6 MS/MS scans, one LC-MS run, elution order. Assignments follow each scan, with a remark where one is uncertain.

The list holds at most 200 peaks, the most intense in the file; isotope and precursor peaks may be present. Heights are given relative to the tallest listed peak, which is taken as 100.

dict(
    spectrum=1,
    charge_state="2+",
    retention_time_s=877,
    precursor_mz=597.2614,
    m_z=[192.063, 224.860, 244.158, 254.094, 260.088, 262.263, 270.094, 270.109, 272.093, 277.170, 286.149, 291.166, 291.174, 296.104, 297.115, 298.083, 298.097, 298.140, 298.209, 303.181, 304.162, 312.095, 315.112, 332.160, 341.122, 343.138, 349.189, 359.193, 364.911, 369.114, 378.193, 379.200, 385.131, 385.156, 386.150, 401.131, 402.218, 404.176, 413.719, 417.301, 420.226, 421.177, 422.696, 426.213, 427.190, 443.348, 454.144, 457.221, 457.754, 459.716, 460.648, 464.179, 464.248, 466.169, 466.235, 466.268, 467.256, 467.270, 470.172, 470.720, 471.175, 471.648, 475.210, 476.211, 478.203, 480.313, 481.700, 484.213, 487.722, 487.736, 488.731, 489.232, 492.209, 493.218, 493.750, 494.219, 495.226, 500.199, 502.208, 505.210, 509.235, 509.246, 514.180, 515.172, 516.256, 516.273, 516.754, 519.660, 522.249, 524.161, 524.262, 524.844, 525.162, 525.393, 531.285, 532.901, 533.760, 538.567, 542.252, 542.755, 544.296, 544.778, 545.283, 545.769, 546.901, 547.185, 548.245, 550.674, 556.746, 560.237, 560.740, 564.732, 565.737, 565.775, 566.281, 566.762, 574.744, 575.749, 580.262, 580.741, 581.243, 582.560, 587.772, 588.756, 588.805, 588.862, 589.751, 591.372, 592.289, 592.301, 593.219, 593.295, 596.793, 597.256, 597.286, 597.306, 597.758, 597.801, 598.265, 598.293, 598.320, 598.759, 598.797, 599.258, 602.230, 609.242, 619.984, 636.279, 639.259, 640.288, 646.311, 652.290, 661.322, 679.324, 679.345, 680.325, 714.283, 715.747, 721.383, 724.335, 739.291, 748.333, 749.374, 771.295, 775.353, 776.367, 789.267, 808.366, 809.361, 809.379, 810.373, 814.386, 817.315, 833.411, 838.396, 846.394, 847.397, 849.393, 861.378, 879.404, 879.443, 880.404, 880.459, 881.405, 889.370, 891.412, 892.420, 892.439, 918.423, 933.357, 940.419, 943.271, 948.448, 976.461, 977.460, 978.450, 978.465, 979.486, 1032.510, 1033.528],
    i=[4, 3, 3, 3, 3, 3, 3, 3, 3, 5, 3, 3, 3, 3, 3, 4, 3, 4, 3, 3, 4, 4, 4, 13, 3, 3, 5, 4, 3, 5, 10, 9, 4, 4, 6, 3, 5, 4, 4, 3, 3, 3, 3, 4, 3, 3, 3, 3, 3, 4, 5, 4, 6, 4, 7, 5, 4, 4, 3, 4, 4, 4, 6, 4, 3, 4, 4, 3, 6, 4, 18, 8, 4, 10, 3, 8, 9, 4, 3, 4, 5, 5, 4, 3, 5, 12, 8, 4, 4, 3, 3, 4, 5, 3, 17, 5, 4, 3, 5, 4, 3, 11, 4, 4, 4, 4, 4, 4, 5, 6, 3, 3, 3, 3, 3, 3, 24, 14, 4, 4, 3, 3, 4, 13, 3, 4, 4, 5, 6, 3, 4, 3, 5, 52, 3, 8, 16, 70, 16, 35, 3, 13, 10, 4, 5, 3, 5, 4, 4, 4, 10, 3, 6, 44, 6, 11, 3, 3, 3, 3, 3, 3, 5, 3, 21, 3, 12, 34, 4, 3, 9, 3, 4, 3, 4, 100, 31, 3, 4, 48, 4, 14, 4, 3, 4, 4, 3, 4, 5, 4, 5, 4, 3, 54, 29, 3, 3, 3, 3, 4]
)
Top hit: (cam)-C(cam)PAESVDSSGK 90%
Explained intensity: 30%
From protein: Ankycorbin (RAI14, Q9P0K7)
Order not shown by the fragments: S9-K11
Identified fragments: y3 (291.166), internal PAE (298.140), b2 (315.112), y4 (378.193), b3 (386.150), y5-H2O (475.210), y10++ (488.731), y10++ isotope (489.232), y5 (493.218), parent-NH3++ (588.756), y6 (592.289), y6 isotope (593.295), parent++ (597.256), parent++ isotope (597.758), parent++ 2nd isotope (598.265), b5 (602.230), y7-H2O (661.322), y7 (679.324), y7 isotope (680.325), y8 (808.366), y9-H2O (861.378), y9 (879.404), y9 isotope (880.404), y9 2nd isotope (881.405), y10 (976.461), y10 isotope (977.460), y10 2nd isotope (978.465)

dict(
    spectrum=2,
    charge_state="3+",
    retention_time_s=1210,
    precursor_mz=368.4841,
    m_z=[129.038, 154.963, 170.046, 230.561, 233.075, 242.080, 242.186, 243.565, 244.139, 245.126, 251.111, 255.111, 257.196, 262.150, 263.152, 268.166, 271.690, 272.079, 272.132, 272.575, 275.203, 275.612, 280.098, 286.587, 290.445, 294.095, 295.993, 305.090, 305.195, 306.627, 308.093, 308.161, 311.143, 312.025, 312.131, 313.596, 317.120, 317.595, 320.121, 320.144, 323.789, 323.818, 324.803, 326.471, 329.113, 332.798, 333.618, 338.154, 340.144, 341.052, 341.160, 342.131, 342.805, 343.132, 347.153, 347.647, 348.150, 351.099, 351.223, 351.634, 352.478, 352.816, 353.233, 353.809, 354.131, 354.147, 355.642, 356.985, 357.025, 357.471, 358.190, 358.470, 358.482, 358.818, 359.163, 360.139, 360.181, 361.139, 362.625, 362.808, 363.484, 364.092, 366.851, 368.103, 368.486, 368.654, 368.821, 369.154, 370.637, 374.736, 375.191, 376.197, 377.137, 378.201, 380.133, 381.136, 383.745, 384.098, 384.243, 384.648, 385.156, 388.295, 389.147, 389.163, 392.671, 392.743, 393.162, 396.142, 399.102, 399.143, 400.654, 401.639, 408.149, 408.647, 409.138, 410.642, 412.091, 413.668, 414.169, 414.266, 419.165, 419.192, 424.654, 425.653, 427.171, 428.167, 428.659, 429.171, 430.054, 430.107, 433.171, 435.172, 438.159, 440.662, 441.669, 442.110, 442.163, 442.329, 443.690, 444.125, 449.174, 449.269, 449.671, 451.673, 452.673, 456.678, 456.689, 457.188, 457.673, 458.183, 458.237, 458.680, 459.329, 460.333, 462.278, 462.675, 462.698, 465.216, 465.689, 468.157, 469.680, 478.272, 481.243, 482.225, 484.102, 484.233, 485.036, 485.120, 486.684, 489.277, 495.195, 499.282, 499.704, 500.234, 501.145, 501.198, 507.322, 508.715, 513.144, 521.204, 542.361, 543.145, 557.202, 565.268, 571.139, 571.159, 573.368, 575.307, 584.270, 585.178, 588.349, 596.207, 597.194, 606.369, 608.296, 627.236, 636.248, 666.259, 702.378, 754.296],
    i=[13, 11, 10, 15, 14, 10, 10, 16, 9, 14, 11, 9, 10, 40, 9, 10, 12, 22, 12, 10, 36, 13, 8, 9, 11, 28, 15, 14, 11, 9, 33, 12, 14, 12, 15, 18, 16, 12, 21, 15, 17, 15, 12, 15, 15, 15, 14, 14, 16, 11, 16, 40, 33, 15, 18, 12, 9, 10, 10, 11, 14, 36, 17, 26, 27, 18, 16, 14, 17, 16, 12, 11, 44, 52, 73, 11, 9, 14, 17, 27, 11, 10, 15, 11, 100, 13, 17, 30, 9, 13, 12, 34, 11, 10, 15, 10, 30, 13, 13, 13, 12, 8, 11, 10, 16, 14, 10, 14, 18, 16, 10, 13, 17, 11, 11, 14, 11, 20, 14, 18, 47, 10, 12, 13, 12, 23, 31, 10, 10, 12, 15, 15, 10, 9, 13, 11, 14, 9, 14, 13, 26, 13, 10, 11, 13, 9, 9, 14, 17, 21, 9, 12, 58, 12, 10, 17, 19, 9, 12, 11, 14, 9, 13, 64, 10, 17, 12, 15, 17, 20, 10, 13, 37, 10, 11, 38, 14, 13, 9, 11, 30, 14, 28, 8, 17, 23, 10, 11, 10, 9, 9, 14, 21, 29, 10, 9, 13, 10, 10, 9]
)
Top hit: STMQELNSR plus a calcium ion in place of two protons (+37.947 Da), site not determined 90%
From protein: Keratin, type I cytoskeletal 9 (KRT9, P35527)
Identified fragments: y2-H2O (244.139), y2-NH3 (245.126), y2 (262.150), y2 isotope (263.152), b3 (320.121), y3-H2O (358.190), y3-NH3 (359.163), parent-NH3+++ (362.808), parent+++ (368.486), parent+++ isotope (368.821), y3 (376.197), y6++ (392.671), y7-H2O++ (449.174), y7++ (458.183), y4 (489.277), y8-H2O++ (499.704), y8++ (508.715)

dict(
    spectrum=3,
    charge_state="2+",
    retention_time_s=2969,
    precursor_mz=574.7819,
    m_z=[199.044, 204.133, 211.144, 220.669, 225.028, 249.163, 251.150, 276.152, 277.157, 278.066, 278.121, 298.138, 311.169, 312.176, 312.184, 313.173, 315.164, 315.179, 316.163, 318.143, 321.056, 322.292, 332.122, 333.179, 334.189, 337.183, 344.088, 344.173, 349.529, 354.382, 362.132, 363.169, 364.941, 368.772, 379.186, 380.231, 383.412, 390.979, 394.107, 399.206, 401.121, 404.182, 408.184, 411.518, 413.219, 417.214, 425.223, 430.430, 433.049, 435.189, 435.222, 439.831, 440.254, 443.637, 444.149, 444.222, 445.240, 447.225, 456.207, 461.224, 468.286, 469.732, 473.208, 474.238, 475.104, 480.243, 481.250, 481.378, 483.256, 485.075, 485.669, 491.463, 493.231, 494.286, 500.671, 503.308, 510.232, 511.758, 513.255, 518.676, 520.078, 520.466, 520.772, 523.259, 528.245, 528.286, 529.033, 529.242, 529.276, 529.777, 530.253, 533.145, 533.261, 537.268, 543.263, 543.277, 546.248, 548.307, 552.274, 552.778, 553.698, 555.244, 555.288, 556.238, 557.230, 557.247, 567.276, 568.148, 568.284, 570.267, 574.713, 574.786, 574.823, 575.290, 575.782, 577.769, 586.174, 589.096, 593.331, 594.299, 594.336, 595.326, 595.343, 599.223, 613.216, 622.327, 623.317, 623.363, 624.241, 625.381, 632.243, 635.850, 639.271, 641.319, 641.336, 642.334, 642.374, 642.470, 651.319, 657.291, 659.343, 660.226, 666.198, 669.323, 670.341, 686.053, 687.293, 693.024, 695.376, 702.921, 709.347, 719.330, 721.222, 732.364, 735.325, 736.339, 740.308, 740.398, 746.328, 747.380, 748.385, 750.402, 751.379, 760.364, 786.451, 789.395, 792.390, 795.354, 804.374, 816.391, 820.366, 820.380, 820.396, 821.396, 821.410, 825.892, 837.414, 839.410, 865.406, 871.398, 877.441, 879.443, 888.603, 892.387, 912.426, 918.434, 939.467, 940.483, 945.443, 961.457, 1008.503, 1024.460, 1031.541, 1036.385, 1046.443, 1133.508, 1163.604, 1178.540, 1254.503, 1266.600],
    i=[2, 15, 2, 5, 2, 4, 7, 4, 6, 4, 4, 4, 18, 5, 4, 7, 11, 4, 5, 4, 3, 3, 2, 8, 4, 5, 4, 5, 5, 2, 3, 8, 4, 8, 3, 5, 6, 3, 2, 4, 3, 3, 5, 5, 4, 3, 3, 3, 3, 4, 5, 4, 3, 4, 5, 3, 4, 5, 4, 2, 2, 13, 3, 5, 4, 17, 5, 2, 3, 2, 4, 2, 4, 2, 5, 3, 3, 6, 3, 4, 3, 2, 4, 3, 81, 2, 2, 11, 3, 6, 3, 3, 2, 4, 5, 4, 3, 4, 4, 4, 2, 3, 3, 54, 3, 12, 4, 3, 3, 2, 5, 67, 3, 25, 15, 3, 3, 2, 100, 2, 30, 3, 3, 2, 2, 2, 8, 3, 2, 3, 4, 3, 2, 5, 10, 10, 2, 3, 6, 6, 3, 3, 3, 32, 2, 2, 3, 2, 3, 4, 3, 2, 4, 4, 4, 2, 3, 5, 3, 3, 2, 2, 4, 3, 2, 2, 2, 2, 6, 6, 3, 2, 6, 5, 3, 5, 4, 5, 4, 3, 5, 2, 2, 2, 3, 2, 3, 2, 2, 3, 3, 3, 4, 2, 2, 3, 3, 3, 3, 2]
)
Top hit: no reliable match

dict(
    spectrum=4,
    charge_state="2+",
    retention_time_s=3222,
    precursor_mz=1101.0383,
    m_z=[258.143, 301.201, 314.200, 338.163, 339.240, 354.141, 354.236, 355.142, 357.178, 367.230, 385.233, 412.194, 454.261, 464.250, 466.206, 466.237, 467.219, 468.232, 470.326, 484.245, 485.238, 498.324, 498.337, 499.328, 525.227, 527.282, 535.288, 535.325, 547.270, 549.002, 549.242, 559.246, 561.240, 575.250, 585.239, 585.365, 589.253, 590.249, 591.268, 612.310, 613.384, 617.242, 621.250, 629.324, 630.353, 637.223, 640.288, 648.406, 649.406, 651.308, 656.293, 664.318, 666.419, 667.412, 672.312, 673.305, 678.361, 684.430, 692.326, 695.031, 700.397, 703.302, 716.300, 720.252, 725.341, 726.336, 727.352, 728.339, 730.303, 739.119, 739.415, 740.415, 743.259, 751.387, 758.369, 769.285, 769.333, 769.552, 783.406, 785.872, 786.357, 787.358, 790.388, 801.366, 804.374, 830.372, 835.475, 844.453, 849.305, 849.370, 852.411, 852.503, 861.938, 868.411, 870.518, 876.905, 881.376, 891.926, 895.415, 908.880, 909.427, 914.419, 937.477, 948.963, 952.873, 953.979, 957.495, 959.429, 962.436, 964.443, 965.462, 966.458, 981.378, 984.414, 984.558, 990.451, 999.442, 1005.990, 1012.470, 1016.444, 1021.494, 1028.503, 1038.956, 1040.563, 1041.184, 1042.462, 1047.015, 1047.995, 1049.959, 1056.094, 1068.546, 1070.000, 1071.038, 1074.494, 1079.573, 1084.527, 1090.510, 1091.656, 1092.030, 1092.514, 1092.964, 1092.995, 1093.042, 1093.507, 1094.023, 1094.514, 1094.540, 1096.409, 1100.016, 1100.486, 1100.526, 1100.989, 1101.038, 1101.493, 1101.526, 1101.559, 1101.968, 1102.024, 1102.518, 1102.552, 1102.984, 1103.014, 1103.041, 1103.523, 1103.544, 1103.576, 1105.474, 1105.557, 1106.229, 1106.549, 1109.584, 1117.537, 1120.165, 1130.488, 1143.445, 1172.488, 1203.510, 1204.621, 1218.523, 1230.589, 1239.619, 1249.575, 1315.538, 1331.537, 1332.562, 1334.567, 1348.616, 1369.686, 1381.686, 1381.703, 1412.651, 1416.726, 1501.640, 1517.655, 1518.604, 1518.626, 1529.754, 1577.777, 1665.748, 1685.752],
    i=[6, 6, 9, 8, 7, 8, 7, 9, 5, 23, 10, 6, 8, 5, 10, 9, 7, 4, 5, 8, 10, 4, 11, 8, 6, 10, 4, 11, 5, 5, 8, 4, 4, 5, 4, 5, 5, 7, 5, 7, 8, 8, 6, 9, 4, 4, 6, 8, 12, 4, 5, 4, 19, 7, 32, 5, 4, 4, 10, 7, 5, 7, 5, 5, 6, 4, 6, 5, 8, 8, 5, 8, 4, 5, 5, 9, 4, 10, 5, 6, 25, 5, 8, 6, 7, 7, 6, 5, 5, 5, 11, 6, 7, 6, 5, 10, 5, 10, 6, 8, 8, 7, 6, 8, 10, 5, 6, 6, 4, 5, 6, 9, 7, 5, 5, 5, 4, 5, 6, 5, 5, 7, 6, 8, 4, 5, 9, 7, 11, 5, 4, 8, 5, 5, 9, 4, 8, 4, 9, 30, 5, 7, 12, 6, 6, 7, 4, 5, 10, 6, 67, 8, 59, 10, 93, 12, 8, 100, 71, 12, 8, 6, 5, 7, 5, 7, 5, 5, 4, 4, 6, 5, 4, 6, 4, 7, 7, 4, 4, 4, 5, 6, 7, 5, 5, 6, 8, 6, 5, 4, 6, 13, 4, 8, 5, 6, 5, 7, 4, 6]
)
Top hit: LATVISVWNSDTQNPYHQQ 75%
Identified fragments: b4-H2O (367.230), y3 (412.194), b5 (498.337), y4 (575.250), b6 (585.365), b7-H2O (666.419), y5 (672.312), b7 (684.430), y6-NH3 (769.333), y6 (786.357), y6 isotope (787.358), b8-H2O (852.503), b8 (870.518), y7 (914.419), b9 (984.558), parent-H2O++ (1092.030), parent-NH3++ (1092.514), parent++ (1101.038), y9 (1130.488), y12 (1517.655), b14 (1529.754), y14-H2O (1685.752)

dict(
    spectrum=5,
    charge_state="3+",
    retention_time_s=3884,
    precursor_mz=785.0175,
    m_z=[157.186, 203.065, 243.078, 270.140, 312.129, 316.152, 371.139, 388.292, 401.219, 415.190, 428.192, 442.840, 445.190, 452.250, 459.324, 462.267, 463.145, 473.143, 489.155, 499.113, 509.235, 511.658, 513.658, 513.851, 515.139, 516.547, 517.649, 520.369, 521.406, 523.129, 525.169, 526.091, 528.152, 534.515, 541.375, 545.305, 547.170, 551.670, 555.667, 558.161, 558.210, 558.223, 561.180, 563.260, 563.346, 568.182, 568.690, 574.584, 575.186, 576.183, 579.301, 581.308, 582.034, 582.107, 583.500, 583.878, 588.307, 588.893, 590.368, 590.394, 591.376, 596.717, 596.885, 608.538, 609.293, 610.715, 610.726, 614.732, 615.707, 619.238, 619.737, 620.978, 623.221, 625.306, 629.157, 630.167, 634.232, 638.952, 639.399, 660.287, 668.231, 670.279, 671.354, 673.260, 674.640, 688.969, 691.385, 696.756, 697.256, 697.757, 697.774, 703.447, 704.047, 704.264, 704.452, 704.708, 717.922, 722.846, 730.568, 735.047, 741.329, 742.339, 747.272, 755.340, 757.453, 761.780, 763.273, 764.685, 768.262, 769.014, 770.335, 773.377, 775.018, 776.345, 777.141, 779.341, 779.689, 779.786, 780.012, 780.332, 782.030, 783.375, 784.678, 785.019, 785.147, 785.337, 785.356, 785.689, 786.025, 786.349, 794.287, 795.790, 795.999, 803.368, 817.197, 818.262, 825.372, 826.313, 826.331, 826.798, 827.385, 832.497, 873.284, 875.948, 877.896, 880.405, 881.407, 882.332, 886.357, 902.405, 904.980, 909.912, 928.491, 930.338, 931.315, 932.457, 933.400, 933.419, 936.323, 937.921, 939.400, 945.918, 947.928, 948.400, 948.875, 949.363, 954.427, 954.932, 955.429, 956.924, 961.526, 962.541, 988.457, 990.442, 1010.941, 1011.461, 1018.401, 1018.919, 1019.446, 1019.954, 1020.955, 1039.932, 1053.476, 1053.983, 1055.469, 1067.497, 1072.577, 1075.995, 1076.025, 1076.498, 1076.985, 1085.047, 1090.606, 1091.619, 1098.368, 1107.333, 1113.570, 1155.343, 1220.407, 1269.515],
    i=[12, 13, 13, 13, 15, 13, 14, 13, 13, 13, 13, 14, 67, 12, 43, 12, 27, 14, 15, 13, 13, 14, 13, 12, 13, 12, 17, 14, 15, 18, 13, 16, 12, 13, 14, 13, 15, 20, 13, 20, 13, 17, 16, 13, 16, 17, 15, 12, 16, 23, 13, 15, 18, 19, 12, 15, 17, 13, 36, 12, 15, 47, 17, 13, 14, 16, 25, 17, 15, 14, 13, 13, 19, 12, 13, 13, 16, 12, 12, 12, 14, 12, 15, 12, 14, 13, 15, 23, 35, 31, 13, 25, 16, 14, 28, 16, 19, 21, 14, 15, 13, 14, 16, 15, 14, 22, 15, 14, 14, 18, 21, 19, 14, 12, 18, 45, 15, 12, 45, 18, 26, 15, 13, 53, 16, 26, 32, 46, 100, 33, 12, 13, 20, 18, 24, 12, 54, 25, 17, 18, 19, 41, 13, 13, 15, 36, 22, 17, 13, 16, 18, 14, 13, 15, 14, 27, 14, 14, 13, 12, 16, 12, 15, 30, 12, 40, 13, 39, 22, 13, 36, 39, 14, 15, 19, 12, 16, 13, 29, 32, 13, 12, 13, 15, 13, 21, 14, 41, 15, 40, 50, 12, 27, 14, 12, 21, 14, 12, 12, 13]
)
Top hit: SDLEM(ox)QYETLQEELMALKK with a calcium ion in place of two protons (+37.947 Da); the site is not settled 40%
Identified fragments: b2 (203.065), b3 (316.152), y3 (388.292), b4 (445.190), y4 (459.324), y9++ (545.305), y5 (590.368), y5 isotope (591.376), y6 (703.447), parent-NH3+++ (779.341), parent+++ (785.019), parent+++ isotope (785.356), parent+++ 2nd isotope (785.689), parent+++ 3rd isotope (786.025), y7 (832.497), y15-H2O++ (945.918), y15++ (954.932), y15++ isotope (955.429), y8 (961.526), y16-NH3++ (1010.941), y16++ (1019.446), y16++ isotope (1019.954), y17-NH3++ (1067.497), y9-NH3 (1072.577), y17++ (1075.995), y17++ isotope (1076.498)

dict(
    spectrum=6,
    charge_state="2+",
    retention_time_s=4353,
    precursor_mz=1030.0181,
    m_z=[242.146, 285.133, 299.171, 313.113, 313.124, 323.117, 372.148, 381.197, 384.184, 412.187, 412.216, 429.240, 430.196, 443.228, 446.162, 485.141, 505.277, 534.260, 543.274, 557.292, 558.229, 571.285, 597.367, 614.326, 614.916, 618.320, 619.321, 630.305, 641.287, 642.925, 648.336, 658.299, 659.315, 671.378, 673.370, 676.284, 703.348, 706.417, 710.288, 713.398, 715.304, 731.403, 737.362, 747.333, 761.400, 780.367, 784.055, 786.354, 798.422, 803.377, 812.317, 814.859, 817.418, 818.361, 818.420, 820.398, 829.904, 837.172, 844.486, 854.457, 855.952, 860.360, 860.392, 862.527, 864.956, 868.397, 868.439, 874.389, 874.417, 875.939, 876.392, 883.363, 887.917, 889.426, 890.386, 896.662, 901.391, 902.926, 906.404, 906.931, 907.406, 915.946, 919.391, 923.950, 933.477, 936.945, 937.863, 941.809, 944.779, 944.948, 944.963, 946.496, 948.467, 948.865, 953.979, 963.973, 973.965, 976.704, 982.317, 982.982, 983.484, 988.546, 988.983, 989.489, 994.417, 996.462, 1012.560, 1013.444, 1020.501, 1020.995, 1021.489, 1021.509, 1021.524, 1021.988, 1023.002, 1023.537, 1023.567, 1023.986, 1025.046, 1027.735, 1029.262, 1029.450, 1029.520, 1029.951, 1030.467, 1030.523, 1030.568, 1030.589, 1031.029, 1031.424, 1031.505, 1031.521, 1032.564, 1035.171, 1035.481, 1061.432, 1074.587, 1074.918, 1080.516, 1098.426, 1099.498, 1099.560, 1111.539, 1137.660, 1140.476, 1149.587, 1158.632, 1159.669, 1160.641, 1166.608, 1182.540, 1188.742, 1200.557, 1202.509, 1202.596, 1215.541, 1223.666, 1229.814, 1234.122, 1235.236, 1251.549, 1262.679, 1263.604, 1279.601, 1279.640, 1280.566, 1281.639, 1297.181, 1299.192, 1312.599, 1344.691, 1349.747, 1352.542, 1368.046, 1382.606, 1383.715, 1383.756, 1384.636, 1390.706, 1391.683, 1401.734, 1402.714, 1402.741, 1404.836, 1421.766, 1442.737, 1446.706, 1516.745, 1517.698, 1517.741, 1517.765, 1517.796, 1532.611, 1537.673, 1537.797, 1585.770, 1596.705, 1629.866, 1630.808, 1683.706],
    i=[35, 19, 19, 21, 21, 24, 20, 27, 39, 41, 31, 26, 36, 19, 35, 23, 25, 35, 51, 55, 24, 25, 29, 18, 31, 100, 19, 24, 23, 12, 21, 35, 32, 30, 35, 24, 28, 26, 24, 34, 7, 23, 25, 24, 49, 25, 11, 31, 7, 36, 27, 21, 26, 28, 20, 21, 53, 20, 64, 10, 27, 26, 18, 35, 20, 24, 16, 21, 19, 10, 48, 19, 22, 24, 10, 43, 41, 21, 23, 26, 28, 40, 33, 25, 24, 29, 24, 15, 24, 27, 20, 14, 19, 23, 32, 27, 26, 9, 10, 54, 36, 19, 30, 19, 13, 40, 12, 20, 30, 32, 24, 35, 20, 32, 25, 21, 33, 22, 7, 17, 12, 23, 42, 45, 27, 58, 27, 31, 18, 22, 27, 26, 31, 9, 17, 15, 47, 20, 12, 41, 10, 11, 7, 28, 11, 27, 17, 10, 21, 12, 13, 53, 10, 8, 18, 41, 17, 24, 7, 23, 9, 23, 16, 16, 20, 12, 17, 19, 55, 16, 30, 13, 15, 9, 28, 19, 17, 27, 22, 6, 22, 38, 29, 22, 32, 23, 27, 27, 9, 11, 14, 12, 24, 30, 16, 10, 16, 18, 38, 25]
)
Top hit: (cam)-GDTVIDGWQWLINDTLR 75%
Identified fragments: b3-H2O (313.113), b4-H2O (412.187), b4 (430.196), b5 (543.274), y5 (618.320), y5 isotope (619.321), a6 (630.305), b6 (658.299), y6-H2O (713.398), y6 (731.403), y7 (844.486), y14-H2O++ (855.952), y14++ (864.956), b8 (901.391), y16-H2O++ (963.973), y8-H2O (1012.560), parent-NH3++ (1021.509), y9 (1158.632), b10 (1215.541), y10 (1344.691), y11-H2O (1383.715), y11 (1401.734), y11 isotope (1402.741), y12 (1516.745), y12 isotope (1517.741)

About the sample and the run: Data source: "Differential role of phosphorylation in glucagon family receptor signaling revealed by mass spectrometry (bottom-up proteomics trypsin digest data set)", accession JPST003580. The sample is from Homo sapiens. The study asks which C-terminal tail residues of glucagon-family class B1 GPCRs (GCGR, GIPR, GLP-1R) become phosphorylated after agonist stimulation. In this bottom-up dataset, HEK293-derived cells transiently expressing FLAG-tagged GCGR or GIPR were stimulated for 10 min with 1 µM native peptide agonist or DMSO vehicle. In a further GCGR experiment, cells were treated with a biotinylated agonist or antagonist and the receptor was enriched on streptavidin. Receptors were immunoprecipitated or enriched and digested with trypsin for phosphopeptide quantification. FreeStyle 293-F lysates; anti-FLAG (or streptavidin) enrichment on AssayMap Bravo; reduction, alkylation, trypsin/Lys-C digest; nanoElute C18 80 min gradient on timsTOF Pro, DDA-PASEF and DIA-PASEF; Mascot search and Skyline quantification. Sample conditions: strain: FreeStyle 293-F; material: cells; treatment: vehicle (DMSO); time: 10 min. The protease here was trypsin.